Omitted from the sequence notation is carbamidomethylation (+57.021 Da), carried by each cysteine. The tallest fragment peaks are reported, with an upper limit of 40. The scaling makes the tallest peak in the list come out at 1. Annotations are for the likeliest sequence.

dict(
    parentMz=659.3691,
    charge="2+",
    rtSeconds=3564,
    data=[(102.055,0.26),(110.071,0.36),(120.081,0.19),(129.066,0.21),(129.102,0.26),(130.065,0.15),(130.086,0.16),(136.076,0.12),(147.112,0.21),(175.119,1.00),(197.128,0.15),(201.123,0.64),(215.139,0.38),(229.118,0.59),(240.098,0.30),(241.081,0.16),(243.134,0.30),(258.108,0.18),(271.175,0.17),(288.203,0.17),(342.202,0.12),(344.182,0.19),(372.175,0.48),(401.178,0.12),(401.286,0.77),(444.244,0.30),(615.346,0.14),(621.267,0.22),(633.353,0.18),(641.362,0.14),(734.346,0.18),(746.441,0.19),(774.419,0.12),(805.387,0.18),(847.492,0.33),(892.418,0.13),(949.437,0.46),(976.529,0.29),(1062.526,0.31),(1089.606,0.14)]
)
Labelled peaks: 147.11 y1 +K, 633.35 y5, 746.44 y6 +I, 847.49 y7 +T, 976.53 y8 +E, 1089.61 y9 +L, 229.12 b2 +DL, 342.20 b3 +L, 129.10 y1-H2O, 130.09 y1-NH3, 615.35 y5-H2O, 201.12 a2, 344.18 int LET, 102.06 imm. E
Best hit: DLLETIETQKK - high
Calculated mass: 1316.7187 Da; Error: +3.7 ppm; Backbone bonds with an ion: 6 of 10; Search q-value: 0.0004; From protein: GRIP and coiled-coil domain-containing protein 1 (GCC1, Q96CN9); Taxon: Homo sapiens; Measured neutral mass: 1316.724 Da; Residues whose order the peaks leave open: D1-L2, E7-K10
Likely also present: EQLGSALAEMDR/2 at m/z 660.32, with 175.12 y1, 258.11 b2, 621.27 y5, 734.35 y6, 805.39 y7, 892.42 y8, 949.44 y9, 1062.53 y10

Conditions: The origin of the sample is Homo sapiens. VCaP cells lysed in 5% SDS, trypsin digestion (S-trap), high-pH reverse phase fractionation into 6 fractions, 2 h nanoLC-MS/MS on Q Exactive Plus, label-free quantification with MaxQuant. Sample conditions: strain: VCaP; material: prostate cancer cell line. Enzyme used for proteolysis: trypsin. Measured on Q Exactive Plus (HCD).